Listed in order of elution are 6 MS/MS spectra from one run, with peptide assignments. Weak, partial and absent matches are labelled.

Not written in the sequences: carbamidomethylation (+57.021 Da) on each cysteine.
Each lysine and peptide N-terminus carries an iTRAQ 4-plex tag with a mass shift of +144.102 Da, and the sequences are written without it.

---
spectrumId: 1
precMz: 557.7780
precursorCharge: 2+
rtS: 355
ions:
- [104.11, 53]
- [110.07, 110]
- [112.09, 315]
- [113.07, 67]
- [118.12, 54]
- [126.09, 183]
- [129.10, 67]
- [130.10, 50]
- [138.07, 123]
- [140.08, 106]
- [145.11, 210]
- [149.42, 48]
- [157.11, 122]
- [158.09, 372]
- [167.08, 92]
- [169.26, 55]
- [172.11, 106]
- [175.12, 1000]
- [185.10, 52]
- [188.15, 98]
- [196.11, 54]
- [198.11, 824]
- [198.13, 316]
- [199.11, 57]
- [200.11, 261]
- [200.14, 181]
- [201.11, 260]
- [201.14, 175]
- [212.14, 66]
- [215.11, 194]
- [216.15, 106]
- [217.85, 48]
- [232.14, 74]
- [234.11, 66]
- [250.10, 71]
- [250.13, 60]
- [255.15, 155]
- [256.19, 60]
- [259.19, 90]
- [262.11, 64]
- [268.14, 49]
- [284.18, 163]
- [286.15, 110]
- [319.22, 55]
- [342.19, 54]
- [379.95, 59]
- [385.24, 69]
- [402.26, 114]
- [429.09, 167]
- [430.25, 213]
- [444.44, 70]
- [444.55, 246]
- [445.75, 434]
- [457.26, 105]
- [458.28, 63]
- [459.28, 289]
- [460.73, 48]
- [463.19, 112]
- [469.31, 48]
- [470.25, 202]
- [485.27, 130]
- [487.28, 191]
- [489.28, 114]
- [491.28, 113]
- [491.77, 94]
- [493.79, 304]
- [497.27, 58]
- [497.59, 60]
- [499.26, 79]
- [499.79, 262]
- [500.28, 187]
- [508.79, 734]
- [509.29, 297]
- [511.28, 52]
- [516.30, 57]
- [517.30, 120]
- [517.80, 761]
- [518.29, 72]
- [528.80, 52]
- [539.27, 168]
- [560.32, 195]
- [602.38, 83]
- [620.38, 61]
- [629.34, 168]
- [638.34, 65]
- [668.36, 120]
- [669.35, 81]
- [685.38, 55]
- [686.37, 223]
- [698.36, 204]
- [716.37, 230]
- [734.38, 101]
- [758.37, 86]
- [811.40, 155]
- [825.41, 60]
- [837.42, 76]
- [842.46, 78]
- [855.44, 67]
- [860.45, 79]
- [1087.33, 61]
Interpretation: QRAVS(+79.97)SSR
Posterior probability: 0.80
Alternative assignments: QRAVSSS(+79.97)R (0.10); QRAVSS(+79.97)SR (0.10)
Marked peaks (first sequence): y1-H2O = 157.11, y1-NH3 = 158.09, y1 = 175.12, y2 = 262.11, b2 = 429.09, b3 = 500.28, prec-H3PO4²⁺ = 508.79, y4 = 516.30, y5-H3PO4 = 517.30, b5-H3PO4 or y6-H2O = 668.36, y6 = 686.37

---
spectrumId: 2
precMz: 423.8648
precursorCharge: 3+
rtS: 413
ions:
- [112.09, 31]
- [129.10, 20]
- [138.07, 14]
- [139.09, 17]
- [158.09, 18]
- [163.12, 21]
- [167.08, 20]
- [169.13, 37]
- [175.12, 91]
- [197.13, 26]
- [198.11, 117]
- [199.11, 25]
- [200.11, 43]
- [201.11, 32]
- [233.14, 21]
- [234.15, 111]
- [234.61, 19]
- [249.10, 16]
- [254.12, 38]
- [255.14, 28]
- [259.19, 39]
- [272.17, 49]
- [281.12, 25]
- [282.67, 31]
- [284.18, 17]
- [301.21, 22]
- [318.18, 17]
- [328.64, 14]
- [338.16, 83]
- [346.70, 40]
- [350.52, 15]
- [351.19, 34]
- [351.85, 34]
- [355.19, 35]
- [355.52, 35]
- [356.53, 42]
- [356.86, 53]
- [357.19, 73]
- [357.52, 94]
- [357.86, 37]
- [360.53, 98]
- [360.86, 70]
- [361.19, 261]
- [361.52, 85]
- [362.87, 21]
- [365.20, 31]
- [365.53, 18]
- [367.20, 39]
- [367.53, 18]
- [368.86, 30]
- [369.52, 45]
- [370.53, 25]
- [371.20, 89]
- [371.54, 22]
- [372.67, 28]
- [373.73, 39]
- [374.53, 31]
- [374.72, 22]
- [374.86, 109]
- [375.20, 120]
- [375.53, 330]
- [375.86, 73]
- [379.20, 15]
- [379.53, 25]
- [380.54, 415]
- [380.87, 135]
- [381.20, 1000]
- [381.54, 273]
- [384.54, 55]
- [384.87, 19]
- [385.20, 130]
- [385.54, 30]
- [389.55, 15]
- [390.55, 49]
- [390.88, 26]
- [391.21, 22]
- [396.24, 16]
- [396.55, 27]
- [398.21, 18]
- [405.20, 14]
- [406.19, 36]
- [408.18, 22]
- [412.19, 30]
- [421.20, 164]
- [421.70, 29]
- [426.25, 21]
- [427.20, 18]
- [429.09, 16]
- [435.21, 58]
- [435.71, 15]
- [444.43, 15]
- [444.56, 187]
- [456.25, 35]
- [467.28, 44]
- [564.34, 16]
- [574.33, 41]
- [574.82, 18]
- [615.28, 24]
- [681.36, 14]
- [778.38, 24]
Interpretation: unknown

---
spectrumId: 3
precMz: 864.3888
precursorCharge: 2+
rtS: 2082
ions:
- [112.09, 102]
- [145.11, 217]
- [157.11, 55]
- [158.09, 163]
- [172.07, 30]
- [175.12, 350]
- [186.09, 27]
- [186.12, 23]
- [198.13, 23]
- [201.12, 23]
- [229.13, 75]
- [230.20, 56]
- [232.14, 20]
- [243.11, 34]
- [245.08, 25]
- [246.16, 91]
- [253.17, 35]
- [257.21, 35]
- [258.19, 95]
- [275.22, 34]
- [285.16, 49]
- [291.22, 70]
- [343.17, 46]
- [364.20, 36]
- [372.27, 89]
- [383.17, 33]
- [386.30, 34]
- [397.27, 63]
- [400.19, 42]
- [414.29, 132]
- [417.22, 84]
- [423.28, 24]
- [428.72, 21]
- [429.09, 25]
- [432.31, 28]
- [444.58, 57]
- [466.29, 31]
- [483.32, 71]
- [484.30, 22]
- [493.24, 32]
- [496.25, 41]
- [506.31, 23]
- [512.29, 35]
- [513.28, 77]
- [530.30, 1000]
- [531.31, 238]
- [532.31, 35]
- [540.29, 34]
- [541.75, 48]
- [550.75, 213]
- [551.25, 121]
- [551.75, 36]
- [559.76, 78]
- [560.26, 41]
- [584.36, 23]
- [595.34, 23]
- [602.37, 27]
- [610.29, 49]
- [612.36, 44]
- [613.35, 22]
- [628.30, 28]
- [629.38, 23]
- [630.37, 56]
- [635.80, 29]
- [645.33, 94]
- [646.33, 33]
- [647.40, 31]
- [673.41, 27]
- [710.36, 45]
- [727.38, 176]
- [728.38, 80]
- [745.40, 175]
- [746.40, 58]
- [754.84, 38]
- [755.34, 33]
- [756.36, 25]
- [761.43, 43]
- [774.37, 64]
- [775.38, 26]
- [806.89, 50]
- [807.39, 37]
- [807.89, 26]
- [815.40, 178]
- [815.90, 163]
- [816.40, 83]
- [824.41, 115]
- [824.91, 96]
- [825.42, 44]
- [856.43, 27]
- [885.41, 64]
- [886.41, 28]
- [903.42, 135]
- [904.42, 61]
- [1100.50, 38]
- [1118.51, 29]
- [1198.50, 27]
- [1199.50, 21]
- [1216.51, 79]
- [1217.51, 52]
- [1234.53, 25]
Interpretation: IRS(+79.97)EDEEDLGNAR
Posterior probability: 0.90
PTMs: phosphorylation on S3
Molecular formula: C63[13C]3H111N21[15N]O30P
Matched intensity: 58%
Cleavages seen: 10 of 12
Stretches of unproven order: S3-E4, G10-N11
Marked peaks: y1-H2O = 157.11, y1-NH3 = 158.09, y1 = 175.12, y2-NH3 = 229.13, y2 = 246.16, b1 = 258.19, y3-NH3 = 343.17, a2 = 386.30, b2-NH3 = 397.27, y4-NH3 = 400.19, b2 = 414.29, y4 = 417.22, b3-H3PO4 = 483.32, b3-H3PO4 iso1 = 484.30, y5-H2O = 512.29, y5-NH3 = 513.28, y5 = 530.30, y5 iso1 = 531.31, b8-H3PO4²⁺ = 550.75, b4-H3PO4 = 612.36, b4-H3PO4 iso1 = 613.35, y6-NH3 = 628.30, y6 = 645.33, y6 iso1 = 646.33, b4 = 710.36, b5-H3PO4 = 727.38, y7 = 774.37, y7 iso1 = 775.38, b5-H2O = 807.39, prec-H3PO4²⁺ = 815.40, b6-H3PO4 = 856.43, y8-H2O = 885.41, y8 = 903.42, y8 iso1 = 904.42, b8-H3PO4 = 1100.50, b8 = 1198.50, b8 iso1 = 1199.50, y11-H3PO4 = 1216.51, y11-H3PO4 iso1 = 1217.51

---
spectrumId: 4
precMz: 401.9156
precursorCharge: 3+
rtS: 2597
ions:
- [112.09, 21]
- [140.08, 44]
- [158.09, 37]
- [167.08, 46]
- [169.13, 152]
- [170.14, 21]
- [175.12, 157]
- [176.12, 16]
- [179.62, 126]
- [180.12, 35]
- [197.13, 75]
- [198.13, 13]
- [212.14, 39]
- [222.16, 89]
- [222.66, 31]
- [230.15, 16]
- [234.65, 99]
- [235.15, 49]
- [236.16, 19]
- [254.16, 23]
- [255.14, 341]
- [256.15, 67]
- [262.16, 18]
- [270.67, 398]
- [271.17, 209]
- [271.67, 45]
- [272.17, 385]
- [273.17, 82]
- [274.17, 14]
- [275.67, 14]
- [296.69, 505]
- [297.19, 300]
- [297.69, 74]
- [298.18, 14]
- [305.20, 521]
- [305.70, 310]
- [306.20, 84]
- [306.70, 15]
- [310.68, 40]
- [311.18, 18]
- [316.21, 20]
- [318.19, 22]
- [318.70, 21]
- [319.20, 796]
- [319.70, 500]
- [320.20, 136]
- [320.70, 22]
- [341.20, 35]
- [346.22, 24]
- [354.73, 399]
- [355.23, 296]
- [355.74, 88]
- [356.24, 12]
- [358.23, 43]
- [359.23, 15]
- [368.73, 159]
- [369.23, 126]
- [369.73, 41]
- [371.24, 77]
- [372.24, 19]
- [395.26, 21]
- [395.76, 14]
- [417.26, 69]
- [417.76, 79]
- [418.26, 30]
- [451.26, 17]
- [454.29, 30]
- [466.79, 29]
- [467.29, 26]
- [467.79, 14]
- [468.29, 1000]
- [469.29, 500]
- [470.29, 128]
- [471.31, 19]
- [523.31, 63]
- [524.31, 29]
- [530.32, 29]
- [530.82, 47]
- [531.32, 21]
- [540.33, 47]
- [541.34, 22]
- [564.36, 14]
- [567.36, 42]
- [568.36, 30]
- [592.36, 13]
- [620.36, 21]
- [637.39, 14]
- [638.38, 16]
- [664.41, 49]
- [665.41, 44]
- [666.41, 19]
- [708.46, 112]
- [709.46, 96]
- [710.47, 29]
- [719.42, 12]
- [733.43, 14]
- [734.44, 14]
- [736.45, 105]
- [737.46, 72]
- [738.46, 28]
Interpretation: LLPAPPPAGAR
Posterior probability: 0.90
PTMs: only the fixed ones
Molecular formula: C53[13C]3H94N15[15N]O13
Matched intensity: 24%
Cleavages seen: 4 of 10
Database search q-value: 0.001
Stretches of unproven order: L1-L2, A4-P5, P6-A10
Marked peaks: y1 = 175.12, b3²⁺ = 234.65, b5²⁺ = 319.20, y8²⁺ = 368.73, b2 = 371.24, b2 iso1 = 372.24, y9²⁺ = 417.26, b3 = 468.29, y8 = 736.45

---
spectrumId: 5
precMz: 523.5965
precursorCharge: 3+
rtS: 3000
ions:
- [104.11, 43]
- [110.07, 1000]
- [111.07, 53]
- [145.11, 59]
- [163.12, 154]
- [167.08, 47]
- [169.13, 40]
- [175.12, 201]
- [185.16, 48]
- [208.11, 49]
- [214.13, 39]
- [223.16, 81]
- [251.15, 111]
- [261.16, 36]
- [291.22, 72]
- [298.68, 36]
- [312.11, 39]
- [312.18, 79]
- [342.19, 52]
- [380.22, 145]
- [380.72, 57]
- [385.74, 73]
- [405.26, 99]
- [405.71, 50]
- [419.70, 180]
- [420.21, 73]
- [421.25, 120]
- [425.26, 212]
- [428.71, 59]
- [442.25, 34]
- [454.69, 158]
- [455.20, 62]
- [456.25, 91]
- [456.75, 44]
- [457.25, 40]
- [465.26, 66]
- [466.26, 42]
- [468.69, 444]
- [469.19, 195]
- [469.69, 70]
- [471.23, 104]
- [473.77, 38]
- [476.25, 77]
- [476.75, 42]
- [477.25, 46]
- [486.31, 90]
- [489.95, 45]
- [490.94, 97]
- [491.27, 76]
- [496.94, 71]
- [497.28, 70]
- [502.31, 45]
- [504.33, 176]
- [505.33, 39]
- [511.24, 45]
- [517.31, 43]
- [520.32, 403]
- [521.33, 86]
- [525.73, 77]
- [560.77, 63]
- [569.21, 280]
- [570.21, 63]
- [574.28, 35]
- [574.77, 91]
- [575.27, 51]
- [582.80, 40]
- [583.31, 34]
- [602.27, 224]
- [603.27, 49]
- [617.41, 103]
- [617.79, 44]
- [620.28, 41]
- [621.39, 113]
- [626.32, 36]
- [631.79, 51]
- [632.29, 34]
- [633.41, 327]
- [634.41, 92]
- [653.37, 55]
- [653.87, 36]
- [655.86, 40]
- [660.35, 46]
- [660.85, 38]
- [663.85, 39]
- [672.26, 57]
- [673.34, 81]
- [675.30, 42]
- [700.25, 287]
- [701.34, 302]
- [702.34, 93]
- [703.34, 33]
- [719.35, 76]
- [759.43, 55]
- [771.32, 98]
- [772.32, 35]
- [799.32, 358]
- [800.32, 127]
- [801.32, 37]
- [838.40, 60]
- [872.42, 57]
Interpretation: MRSGGGCSGSLSLR
Posterior probability: 0.30
Marked peaks: M immonium = 104.11, y1 = 175.12, y9²⁺ = 468.69, y4-NH3 = 471.23, a3 = 491.27, y12²⁺ = 569.21, y5 = 575.27, b5 = 633.41, b5 iso1 = 634.41, b6-NH3 = 673.34, y7 = 719.35

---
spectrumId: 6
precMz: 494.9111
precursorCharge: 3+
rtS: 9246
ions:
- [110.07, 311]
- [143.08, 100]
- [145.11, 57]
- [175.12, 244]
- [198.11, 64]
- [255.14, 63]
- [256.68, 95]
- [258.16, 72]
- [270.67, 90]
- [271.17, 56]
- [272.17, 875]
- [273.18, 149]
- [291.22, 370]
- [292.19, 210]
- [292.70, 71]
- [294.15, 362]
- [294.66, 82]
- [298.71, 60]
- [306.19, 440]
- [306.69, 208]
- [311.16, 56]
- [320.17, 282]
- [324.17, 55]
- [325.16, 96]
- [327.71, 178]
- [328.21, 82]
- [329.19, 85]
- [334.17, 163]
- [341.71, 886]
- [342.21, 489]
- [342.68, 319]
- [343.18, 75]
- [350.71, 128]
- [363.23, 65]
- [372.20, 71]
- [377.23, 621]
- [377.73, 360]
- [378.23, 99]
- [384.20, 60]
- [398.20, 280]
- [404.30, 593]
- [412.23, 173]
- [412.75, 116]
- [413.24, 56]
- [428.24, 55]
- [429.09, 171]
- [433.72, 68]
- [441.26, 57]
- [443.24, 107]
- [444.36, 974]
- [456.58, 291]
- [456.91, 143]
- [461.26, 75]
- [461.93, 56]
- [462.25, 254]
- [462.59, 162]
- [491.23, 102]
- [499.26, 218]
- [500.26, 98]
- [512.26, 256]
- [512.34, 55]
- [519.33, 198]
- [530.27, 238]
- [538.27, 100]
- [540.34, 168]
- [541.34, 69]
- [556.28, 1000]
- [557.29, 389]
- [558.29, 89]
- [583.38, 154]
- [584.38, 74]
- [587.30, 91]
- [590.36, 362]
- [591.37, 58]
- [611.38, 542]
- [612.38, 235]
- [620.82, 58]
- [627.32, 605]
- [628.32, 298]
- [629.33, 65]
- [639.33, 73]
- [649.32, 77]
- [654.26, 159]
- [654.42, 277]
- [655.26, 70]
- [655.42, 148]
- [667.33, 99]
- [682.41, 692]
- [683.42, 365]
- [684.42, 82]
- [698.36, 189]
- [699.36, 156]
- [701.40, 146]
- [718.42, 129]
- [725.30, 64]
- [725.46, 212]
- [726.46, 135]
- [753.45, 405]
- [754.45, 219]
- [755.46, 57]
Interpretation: S(+79.97)ASASHQADIK
Posterior probability: 0.90
PTMs: phosphorylation on S1
Molecular formula: C53[13C]6H100N17[15N]2O23P
Matched intensity: 17%
Cleavages seen: 6 of 10
Stretches of unproven order: S1-S5
Marked peaks: H immonium = 110.07, y1 = 291.22, b6-H3PO4²⁺ = 334.17, b3-H3PO4 = 372.20, b7-H3PO4²⁺ = 398.20, y2 = 404.30, y6²⁺ = 428.24, b8-H3PO4²⁺ = 433.72, b4-H3PO4 = 443.24, prec-H3PO4³⁺ = 462.59, b9-H3PO4²⁺ = 491.23, y3 = 519.33, b5-H3PO4 = 530.27, b9²⁺ = 540.34, y4 = 590.36, y4 iso1 = 591.37, b6-H3PO4 = 667.33, y5 = 718.42

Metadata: Organism of origin: Homo sapiens. Conditions of this sample: strain: HCT116; material: cells; extract: IMAC phosphopeptide enrichment; itraq mix: metastatic clone (116, 117) and non-metastatic parent clone (114, 115). The enzyme used for digestion was trypsin. For these measurements the instrument was LTQ Orbitrap Velos. Low-resolution MS/MS; allow 0.5 m/z on fragment masses.